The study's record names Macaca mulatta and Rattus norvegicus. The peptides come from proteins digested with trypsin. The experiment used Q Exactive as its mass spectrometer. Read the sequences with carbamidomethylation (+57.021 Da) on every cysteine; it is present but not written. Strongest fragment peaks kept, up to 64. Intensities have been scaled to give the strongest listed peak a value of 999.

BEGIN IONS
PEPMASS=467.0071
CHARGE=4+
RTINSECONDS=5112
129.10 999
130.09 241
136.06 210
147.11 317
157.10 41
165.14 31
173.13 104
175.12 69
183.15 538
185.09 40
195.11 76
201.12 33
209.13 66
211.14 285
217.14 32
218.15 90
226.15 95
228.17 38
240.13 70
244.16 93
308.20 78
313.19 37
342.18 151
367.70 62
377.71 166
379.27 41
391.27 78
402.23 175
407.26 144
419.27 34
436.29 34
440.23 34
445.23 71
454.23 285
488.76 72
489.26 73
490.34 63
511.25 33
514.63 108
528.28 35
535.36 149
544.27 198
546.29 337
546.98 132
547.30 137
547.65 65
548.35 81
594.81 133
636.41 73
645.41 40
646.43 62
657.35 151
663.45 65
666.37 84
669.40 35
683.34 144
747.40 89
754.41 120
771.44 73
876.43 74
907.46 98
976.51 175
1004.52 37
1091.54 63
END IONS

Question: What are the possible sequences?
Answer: KPPLVKQPT[+79.9663]LHGSPSAK
Est. probability: 99%

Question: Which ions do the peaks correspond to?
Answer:
- y(1)-H2O, 129.10
- y(6), 546.29
- y(1), 147.11
- y(1)-NH3, 130.09
- y(4), 402.23
- y(10)-H3PO4, 976.51
- y(7)++, 342.18
- b(5), 535.36
- y(7), 683.34
- internal PPLV, 407.26
- b(2), 226.15
- y(2), 218.15
- y(13)-H3PO4++, 666.37
- internal PPL, 308.20
- y(5), 489.26
- y(15)-H3PO4++, 771.44
- y(10)-H3PO4++, 488.76
- b(2)-NH3, 209.13
- b(6), 663.45
- b(6)-NH3, 646.43
- b(4)-NH3, 419.27
- b(4), 436.29
- y(9)-H3PO4++, 440.23
- y(2)-NH3, 201.12